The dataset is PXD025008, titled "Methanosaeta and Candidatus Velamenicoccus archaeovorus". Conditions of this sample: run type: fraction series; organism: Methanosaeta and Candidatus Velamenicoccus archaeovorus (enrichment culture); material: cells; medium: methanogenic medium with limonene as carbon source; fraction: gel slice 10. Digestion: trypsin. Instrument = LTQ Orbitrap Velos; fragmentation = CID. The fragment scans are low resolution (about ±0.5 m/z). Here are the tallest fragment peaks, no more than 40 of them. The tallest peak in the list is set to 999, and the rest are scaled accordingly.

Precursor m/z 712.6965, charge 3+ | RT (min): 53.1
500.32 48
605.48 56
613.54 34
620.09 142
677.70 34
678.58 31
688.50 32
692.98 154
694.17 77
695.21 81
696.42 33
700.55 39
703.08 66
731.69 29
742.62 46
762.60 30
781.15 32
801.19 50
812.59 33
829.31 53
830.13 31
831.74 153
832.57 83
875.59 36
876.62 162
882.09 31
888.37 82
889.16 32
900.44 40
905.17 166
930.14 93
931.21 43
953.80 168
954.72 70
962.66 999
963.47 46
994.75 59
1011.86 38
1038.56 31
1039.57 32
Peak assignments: y14(2+) (762.60); y16(2+) +PM (876.62); y17(2+) +G (905.17); y18(2+) +D (962.66); b6 (613.54); b8 +AM[Oxidation] (831.74); y18-H2O(2+) (953.80)
Match: LVDGPMAM[Oxidation]VFVKDDPVATSK
Confidence in the match: toss-up
Competing matches: LVDGPM[Oxidation]AMVFVKDDPVATSK - long shot
The fragments leave the site open.